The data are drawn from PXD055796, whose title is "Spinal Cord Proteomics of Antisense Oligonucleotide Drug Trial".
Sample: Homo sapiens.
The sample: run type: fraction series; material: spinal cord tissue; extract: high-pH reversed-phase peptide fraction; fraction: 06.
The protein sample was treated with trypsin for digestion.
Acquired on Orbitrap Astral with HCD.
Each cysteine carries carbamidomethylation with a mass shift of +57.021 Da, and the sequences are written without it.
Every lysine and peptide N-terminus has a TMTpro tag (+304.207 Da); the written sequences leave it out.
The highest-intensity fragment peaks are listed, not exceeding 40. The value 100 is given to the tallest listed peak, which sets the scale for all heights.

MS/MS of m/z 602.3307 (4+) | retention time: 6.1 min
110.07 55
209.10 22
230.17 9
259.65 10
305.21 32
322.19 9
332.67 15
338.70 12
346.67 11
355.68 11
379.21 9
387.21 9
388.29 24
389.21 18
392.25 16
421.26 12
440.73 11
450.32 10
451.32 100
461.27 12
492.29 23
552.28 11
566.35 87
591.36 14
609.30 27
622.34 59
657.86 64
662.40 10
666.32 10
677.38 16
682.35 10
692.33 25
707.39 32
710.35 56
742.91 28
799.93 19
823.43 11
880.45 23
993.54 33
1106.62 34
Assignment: SCGTIGLIHAVANNQDK (firm)
Elemental formula: C90[13C]14H174N26[15N]4O32S
Calculated monoisotopic mass: 2405.2982 Da
Mass error: -1.9 ppm
Share of listed intensity explained: 80%
Backbone bonds with an ion: 15 of 16
Protein: Ubiquitin carboxyl-terminal hydrolase isozyme L1 (UCHL1, P09936)
Position in protein: 89-105
Species: Homo sapiens
Precursor neutral mass: 2405.294 Da
Termini: one end was not made by the enzyme
Residues whose order the peaks leave open: N14-Q15
Peak identities: 110.07 (imm H), 209.10 (HA internal), 305.21 (tag ion), 322.19 (IHA internal), 338.70 (y3-H2O^2+), 379.21 (HAVA internal), 392.25 (b1), 421.26 (GLIH internal), 451.32 (y1), 552.28 (b2), 566.35 (y2), 609.30 (b3), 622.34 (b9^2+), 657.86 (b10^2+), 677.38 (y3-NH3), 682.35 (a4), 692.33 (b4-H2O), 707.39 (b11^2+), 710.35 (b4), 742.91 (b12^2+), 799.93 (b13^2+), 823.43 (b5), 880.45 (b6), 993.54 (b7), 1106.62 (b8)